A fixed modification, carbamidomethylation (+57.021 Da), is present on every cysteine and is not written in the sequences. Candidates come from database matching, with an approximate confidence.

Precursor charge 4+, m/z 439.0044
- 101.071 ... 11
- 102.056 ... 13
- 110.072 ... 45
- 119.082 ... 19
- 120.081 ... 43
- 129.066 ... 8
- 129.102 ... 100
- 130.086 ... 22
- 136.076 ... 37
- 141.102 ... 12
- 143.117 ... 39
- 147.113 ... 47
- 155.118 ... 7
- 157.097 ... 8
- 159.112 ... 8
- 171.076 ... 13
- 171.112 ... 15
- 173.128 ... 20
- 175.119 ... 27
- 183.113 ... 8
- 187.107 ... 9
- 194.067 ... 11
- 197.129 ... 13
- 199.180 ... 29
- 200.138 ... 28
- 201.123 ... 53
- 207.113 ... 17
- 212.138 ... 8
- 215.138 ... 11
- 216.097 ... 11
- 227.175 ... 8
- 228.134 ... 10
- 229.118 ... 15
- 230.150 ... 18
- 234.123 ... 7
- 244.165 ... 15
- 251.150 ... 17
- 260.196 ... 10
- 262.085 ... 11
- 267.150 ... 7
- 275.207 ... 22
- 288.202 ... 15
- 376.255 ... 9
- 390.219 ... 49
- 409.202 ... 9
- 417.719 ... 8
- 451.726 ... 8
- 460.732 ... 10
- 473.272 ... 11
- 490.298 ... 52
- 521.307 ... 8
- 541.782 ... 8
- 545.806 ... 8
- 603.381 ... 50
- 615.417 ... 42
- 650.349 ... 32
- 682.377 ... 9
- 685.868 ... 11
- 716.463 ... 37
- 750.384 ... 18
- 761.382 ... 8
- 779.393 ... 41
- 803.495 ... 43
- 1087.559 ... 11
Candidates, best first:
1) VGLLHSQNTSLINTKK [0.50]
2) VGLLHSQNTSLLNTKK [0.50]
The sequence fits with Ile and with Leu.
Observed mass: 1751.988 Da
Peak labels, taking the likeliest candidate: 147.113 [y1], 275.207 [y2], 376.255 [y3], 490.298 [y4], 603.381 [y5], 716.463 [y6], 803.495 [y7], 685.868 [y12++], 157.097 [b2], 130.086 [y1-NH3], 473.272 [y4-NH3], 129.102 [a2], 101.071 [immonium Q], 110.072 [immonium H]

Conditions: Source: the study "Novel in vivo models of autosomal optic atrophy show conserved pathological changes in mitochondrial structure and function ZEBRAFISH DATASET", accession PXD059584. Sample: Danio rerio. 25 larval heads lysed in LYSE buffer with beads and sonication; iST kit (PreOmics) digestion; C18 nano-LC (Ultimate 3000 RSLCnano) on Q Exactive, HCD; MaxQuant label-free quantification. Recorded for this sample: material: larval heads. Digested with trypsin. MS instrument: Q Exactive. These are deconvoluted peaks, so an ion of higher charge, the precursor included, can appear at its 1+ m/z.